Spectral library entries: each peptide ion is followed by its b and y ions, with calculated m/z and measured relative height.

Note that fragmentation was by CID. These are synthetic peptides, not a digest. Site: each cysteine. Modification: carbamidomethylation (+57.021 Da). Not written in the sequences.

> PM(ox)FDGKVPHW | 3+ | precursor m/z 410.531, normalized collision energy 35
(205.097, 11) <y1>
(220.108, 1) <y3^2>
(245.095, 8) <b2>
(269.642, 4) <y4^2>
(333.690, 3) <y5^2>
(342.156, 10) <y2>
(346.657, 1) <b6^2>
(362.200, 100) <y6^2>
(392.164, 3) <b3>
(396.191, 6) <b7^2>
(419.714, 1) <y7^2>
(439.209, 16) <y3>
(444.718, 2) <b8^2>
(493.248, 5) <y8^2>
(507.191, 53) <b4>
(513.247, 42) <b9^2>
(538.277, 11) <y4>
(564.212, 2) <b5>
(566.766, 3) <y9^2>
(666.372, 1) <y5>
(692.307, 3) <b6>
(723.394, 1) <y6>
(791.376, 1) <b7>
(838.421, 1) <y7>
(888.428, 1) <b8>

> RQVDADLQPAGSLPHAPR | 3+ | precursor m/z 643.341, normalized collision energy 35
(240.638, 1) <y4^2>
(250.135, 1) <b4^2>
(272.172, 2) <y2>
(285.167, 1) <b2>
(289.164, 2) <y5^2>
(343.167, 2) <b6^2>
(343.209, 2) <y3>
(345.706, 1) <y6^2>
(384.235, 1) <b3>
(389.222, 1) <y7^2>
(399.709, 3) <b7^2>
(417.733, 2) <y8^2>
(453.251, 1) <y9^2>
(463.738, 1) <b8^2>
(480.268, 1) <y4>
(499.262, 2) <b4>
(501.778, 15) <y10^2>
(512.265, 2) <b9^2>
(547.783, 1) <b10^2>
(565.807, 1) <y11^2>
(570.299, 1) <b5>
(576.294, 1) <b11^2>
(577.320, 13) <y5>
(619.810, 1) <b12^2>
(622.349, 2) <y12^2>
(676.352, 1) <b13^2>
(685.326, 10) <b6>
(690.405, 1) <y6>
(715.381, 1) <y14^2>
(772.894, 1) <y15^2>
(777.437, 1) <y7>
(793.408, 1) <b15^2>
(798.410, 4) <b7>
(828.926, 2) <b16^2>
(834.458, 100) <y8>
(877.453, 3) <b17^2>
(886.458, 1) <y17^2>
(905.495, 2) <y9>
(926.469, 19) <b8>
(1002.548, 11) <y10>
(1023.522, 1) <b9>
(1094.559, 1) <b10>
(1130.607, 1) <y11>
(1151.580, 1) <b11>
(1238.612, 1) <b12>
(1351.696, 1) <b13>

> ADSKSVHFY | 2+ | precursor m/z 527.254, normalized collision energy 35
(182.081, 7) <y1>
(187.071, 4) <b2>
(201.603, 1) <b4^2>
(245.119, 1) <b5^2>
(274.103, 2) <b3>
(283.142, 3) <y4^2>
(294.653, 1) <b6^2>
(326.658, 2) <y5^2>
(329.150, 74) <y2>
(390.706, 4) <y6^2>
(402.198, 4) <b4>
(436.717, 70) <b8^2>
(466.208, 23) <y3>
(489.230, 4) <b5>
(491.735, 10) <y8^2>
(565.277, 6) <y4>
(588.299, 9) <b6>
(652.309, 48) <y5>
(725.358, 100) <b7>
(780.404, 8) <y6>
(867.436, 12) <y7>
(872.426, 5) <b8>
(982.463, 1) <y8>

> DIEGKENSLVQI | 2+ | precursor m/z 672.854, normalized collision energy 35
(229.118, 7) <b2>
(260.160, 30) <y2>
(358.161, 6) <b3>
(359.229, 16) <y3>
(415.182, 2) <b4>
(437.201, 1) <b8^2>
(472.313, 5) <y4>
(493.743, 16) <b9^2>
(543.277, 58) <b5>
(558.798, 32) <y10^2>
(559.345, 32) <y5>
(607.307, 88) <b11^2>
(615.340, 2) <y11^2>
(672.320, 1) <b6>
(786.363, 9) <b7>
(802.430, 2) <y7>
(873.395, 11) <b8>
(930.525, 2) <y8>
(986.479, 55) <b9>
(987.547, 38) <y9>
(1085.547, 100) <b10>
(1116.589, 8) <y10>
(1213.606, 3) <b11>

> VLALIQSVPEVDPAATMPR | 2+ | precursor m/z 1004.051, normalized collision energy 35
(284.197, 1) <b3>
(397.281, 2) <b4>
(403.212, 1) <y3>
(479.245, 1) <y9^2>
(504.260, 2) <y4>
(510.365, 3) <b5>
(543.766, 1) <y10^2>
(575.297, 1) <y5>
(592.292, 1) <y11^2>
(638.424, 3) <b6>
(646.334, 1) <y6>
(685.343, 1) <y13^2>
(725.456, 3) <b7>
(743.387, 9) <y7>
(749.372, 1) <y14^2>
(805.914, 2) <y15^2>
(824.524, 15) <b8>
(858.414, 11) <y8>
(862.456, 1) <y16^2>
(921.577, 3) <b9>
(954.517, 1) <y18^2>
(957.482, 2) <y9>
(1050.619, 1) <b10>
(1086.525, 1) <y10>
(1149.688, 1) <b11>
(1183.578, 100) <y11>
(1264.715, 2) <b12>
(1282.646, 6) <y12>
(1361.767, 1) <b13>
(1369.678, 6) <y13>
(1432.805, 1) <b14>
(1497.737, 3) <y14>
(1503.842, 1) <b15>
(1604.889, 1) <b16>
(1610.821, 1) <y15>
(1723.905, 1) <y16>
(1735.930, 1) <b17>
(1794.942, 1) <y17>
(1832.983, 1) <b18>

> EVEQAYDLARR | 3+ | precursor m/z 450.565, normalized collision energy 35
(166.114, 1) <y2^2>
(175.119, 3) <y1>
(229.118, 2) <b2>
(258.174, 12) <y4^2>
(315.688, 21) <y5^2>
(331.220, 4) <y2>
(358.161, 56) <b3>
(397.219, 89) <y6^2>
(402.257, 2) <y3>
(432.738, 100) <y7^2>
(486.219, 1) <b4>
(496.767, 80) <y8^2>
(515.341, 1) <y4>
(557.257, 1) <b5>
(561.289, 42) <y9^2>
(588.288, 1) <b10^2>
(610.823, 1) <y10^2>
(630.368, 3) <y5>
(720.320, 1) <b6>
(835.347, 1) <b7>